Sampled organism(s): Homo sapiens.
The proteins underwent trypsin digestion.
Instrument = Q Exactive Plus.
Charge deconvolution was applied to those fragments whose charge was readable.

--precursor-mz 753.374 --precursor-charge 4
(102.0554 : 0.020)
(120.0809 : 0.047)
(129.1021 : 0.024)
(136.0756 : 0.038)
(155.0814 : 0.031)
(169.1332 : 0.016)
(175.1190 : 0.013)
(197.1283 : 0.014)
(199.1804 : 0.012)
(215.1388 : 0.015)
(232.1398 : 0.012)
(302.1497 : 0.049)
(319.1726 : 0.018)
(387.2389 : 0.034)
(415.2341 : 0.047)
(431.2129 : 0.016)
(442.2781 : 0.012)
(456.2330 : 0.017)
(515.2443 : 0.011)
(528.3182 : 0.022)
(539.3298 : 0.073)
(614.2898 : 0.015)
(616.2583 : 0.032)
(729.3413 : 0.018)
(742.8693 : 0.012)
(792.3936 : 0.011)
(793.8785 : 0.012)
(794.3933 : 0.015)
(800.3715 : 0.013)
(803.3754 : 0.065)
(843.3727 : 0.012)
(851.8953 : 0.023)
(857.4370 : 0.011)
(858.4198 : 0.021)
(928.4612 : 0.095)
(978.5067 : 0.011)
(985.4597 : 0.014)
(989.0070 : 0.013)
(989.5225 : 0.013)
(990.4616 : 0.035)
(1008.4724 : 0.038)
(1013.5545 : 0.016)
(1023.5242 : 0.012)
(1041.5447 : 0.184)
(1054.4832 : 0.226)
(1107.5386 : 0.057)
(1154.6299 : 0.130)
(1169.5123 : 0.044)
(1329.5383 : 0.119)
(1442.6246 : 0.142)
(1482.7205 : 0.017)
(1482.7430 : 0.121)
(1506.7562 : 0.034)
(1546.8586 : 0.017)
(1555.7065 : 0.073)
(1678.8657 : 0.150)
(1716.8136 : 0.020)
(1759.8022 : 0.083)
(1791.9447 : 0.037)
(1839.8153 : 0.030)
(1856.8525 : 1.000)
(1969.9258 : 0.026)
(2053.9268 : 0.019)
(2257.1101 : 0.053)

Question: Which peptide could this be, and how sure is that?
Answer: LKGIEEEEILPGFILC(cam)DPNNLC(cam)HSGR, 0.99

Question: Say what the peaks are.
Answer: 102.06 = imm(E); 120.08 = imm(F); 155.08 = PG internal; 175.12 = y1; 232.14 = y2; 302.15 = y3-NH3; 319.17 = y3; 415.23 = LPGF internal; 456.23 = y4; 528.32 = PGFIL internal; 616.26 = y5; 729.34 = y6; 851.90 = y14 2+; 928.46 = b8; 985.46 = y17 2+; 1013.55 = a9; 1023.52 = b9-H2O; 1041.54 = b9; 1054.48 = y9; 1154.63 = b10; 1169.51 = y10; 1329.54 = y11; 1442.62 = y12; 1555.71 = y13; 1759.80 = y15; 1839.82 = y16-NH3; 1856.85 = y16; 1969.93 = y17

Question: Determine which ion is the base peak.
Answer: You are looking at y16 at m/z 1856.8525, which corresponds to the last 16 residues (PGFILCDPNNLCHSGR), charge 1+.

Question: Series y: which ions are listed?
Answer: y1, y2, y3, y4, y5, y6, y9, y10, y11, y12, y13, y14, y15, y16 and y17.